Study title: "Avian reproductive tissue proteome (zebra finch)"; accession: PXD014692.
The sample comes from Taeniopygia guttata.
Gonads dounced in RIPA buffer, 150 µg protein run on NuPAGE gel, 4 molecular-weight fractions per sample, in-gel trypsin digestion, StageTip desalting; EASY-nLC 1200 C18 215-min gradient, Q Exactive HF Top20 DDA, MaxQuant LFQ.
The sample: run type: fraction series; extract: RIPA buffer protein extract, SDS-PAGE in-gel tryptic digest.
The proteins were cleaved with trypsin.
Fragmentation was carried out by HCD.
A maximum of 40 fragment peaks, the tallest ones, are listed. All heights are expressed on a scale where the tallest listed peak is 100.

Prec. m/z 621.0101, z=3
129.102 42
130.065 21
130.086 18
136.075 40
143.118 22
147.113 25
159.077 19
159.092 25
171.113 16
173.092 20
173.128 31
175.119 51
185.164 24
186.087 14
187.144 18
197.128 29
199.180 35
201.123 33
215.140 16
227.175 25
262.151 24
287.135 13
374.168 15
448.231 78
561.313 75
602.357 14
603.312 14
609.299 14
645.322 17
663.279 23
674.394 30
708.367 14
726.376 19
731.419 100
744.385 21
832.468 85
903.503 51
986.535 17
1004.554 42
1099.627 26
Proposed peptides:
1. LSTGQSAVLTATGLIWSR (prob. 99%)
Chemical formula: C82H137N23O26
Theoretical neutral mass: 1860.0105 Da
Precursor mass error: -1.1 ppm
Intensity explained: 79%
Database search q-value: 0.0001
Protein match: Mitochondrial pyruvate carrier (MPC2, A0A674H5G1)
Taxon: Taeniopygia guttata
Measured neutral mass: 1860.008 Da
Order not fixed by the main ion series: L1-S2, T3-A7
Identified fragments:
129.102 42 ?
130.065 21 ?
130.086 18 ?
136.075 40 ?
143.118 22 int(AV-CO)
147.113 25 ?
159.077 19 int(TG)
159.092 25 Imm-W
171.113 16 int(AV)
173.092 20 int(TA)
173.128 31 a2
175.119 51 y1
185.164 24 ?
186.087 14 int(GQ)
187.144 18 int(LT-CO)
197.128 29 int(LT-H2O)
199.180 35 int(LI-CO)
201.123 33 b2
215.140 16 int(LT)
227.175 25 int(LI)
262.151 24 y2
287.135 13 int(TGQ)
374.168 15 int(STGQ)
448.231 78 y3
561.313 75 y4
602.357 14 ?
603.312 14 ?
609.299 14 ?
645.322 17 b7
663.279 23 ?
674.394 30 y5
708.367 14 ?
726.376 19 b8-H2O
731.419 100 y6
744.385 21 b8
832.468 85 y7
903.503 51 y8
986.535 17 y9-H2O
1004.554 42 y9
1099.627 26 y10-H2O